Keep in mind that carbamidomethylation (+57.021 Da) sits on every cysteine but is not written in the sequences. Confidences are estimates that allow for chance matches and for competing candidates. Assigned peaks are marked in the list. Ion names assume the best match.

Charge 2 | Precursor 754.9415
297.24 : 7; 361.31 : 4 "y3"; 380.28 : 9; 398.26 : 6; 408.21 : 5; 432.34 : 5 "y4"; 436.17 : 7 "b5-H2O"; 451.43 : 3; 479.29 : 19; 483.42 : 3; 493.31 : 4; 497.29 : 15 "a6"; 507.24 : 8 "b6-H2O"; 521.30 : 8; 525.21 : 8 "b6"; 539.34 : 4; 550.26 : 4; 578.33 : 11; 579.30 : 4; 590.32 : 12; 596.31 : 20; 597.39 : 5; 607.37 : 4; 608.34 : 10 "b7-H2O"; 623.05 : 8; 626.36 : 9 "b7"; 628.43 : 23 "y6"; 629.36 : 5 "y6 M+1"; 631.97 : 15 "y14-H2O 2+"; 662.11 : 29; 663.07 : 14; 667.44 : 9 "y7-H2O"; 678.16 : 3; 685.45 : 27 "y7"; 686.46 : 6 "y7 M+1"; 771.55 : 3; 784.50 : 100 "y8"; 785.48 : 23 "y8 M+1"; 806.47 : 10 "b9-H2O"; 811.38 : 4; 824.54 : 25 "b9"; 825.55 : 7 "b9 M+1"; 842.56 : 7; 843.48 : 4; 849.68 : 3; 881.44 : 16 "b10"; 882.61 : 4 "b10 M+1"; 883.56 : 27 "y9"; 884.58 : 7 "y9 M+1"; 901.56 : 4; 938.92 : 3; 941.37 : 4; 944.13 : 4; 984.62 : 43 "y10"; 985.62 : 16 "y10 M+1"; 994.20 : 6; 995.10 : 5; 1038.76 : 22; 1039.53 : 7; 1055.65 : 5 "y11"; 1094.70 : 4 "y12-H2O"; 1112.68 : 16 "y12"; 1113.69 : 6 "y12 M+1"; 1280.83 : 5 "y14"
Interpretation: EVPAGATVVGPVATLK (99%)
Calculated monoisotopic mass: 1507.8610 Da
Error: +4.9 ppm
Explained intensity: 64%
Bonds covered: 10 of 15
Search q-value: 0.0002
Protein's organism: Bdellovibrio bacteriovorus
Precursor neutral mass: 1507.868 Da
Residues whose order the peaks leave open: E1-V2, P3-A4, P11-V12, T14-K16

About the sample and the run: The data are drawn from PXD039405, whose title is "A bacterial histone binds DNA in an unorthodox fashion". Sample details: organism: Bdellovibrio bacteriovorus; material: cells; extract: sucrose gradient top fraction (soluble cytosolic proteins); method: LTQ Orbitrap Velos, CID, 120 min stepped gradient. The peptides result from digestion with trypsin. Fragmentation method: CID. The fragment scans are low resolution (about ±0.5 m/z).